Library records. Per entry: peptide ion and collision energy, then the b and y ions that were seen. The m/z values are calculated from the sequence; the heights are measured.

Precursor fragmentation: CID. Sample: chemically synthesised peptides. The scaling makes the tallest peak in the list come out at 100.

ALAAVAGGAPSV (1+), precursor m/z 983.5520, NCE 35
302.1711 (2) y3+
327.2027 (1) b4+
373.2082 (1) y4+
426.2711 (2) b5+
430.2296 (1) y5+
487.2511 (2) y6+
497.3082 (4) b6+
554.3297 (3) b7+
558.2882 (6) y7+
611.3511 (20) b8+
657.3566 (2) y8+
682.3882 (100) b9+
728.3937 (1) y9+
779.4410 (2) b10+
799.4308 (1) y10+
866.4730 (5) b11+
912.5149 (1) y11+

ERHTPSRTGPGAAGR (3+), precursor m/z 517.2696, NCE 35
175.1190 (3) y1+
232.1404 (2) y2+
264.6481 (12) y6++
286.1510 (8) b2+
303.1775 (2) y3+
374.2146 (1) y4+
421.7332 (5) y9++
431.2361 (5) y5+
432.7254 (12) b7++
465.2492 (3) y10++
483.2492 (5) b8++
511.7599 (100) b9++
524.2576 (1) b4+
528.2889 (13) y6+
560.2863 (3) b10++
564.2994 (12) y12++
585.3104 (12) y7+
588.7971 (3) b11++
624.3156 (16) b12++
632.8289 (71) y13++
659.8342 (5) b13++
686.3580 (21) y8+
688.3449 (12) b14++
1026.5439 (1) y11+

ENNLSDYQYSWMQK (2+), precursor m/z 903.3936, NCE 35
275.1714 (2) y2+
358.1357 (5) b3+
406.2119 (20) y3+
471.2198 (9) b4+
485.7262 (1) y7++
558.2518 (3) b5+
567.2579 (1) y8++
592.2912 (33) y4+
624.7713 (1) y9++
668.2874 (1) y10++
673.2787 (5) b6+
679.3232 (61) y5+
724.8294 (2) y11++
781.8508 (12) y12++
836.3421 (8) b7+
838.8723 (9) y13++
842.3865 (61) y6+
964.4007 (10) b8+
970.4451 (44) y7+
1127.4640 (14) b9+
1133.5084 (42) y8+
1214.4960 (8) b10+
1248.5354 (43) y9+
1335.5674 (100) y10+
1400.5753 (9) b11+
1448.6515 (10) y11+
1531.6158 (6) b12+
1562.6945 (4) y12+
1659.6744 (6) b13+
1676.7373 (1) y13+

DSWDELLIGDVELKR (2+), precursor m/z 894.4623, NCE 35
303.2139 (1) y2+
389.1456 (2) b3+
408.7323 (1) y7++
416.2980 (5) y3+
465.2744 (1) y8++
504.1725 (3) b4+
521.8164 (1) y9++
545.3406 (5) y4+
578.3585 (2) y10++
633.2151 (6) b5+
642.8797 (8) y11++
644.4090 (29) y5+
700.3932 (5) y12++
746.2991 (12) b6+
759.4359 (13) y6+
793.4329 (7) y13++
807.4065 (1) b14++
816.4574 (100) y7+
836.9489 (14) y14++
859.3832 (18) b7+
929.5414 (58) y8+
972.4673 (9) b8+
1029.4888 (2) b9+
1042.6255 (44) y9+
1144.5157 (2) b10+
1155.7096 (16) y10+
1243.5841 (1) b11+
1284.7522 (5) y11+
1372.6267 (1) b12+
1399.7792 (4) y12+
1485.7108 (1) b13+
1585.8584 (1) y13+
1613.8058 (1) b14+

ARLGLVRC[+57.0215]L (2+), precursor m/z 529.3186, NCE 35
228.1455 (29) b2+
256.1712 (1) b5++
274.1547 (13) y4++
292.1326 (26) y2+
305.7054 (1) b6++
330.6967 (1) y5++
341.2296 (6) b3+
359.2074 (2) y6++
383.7560 (98) b7++
398.2510 (9) b4+
448.2337 (20) y3+
463.7713 (32) b8++
493.8000 (8) y8++
511.3351 (72) b5+
547.3021 (28) y4+
610.4035 (57) b6+
660.3862 (15) y5+
717.4076 (88) y6+
766.5046 (4) b7+
830.4917 (100) y7+
926.5353 (1) b8+

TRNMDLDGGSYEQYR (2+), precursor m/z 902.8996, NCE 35
258.1561 (1) b2+
338.1823 (1) y2+
372.1990 (1) b3+
423.6924 (1) b7++
452.2031 (1) b8++
466.2408 (6) y3+
480.2145 (1) y8++
503.2395 (2) b4+
524.2299 (1) b10++
537.7280 (1) y9++
594.2700 (1) y10++
595.2834 (1) y4+
618.2664 (40) b5+
651.7835 (1) y11++
670.2828 (1) b12++
717.3037 (1) y12++
731.3505 (3) b6+
734.3121 (1) b13++
758.3468 (2) y5+
774.3252 (2) y13++
846.3774 (77) b7+
852.3757 (2) y14++
903.3989 (1) b8+
959.4218 (100) y8+
960.4203 (21) b9+
1047.4524 (2) b10+
1074.4487 (9) y9+
1187.5327 (48) y10+
1210.5157 (2) b11+
1302.5597 (4) y11+
1339.5583 (10) b12+
1433.6002 (3) y12+
1467.6169 (2) b13+
1547.6431 (4) y13+
1630.6802 (3) b14+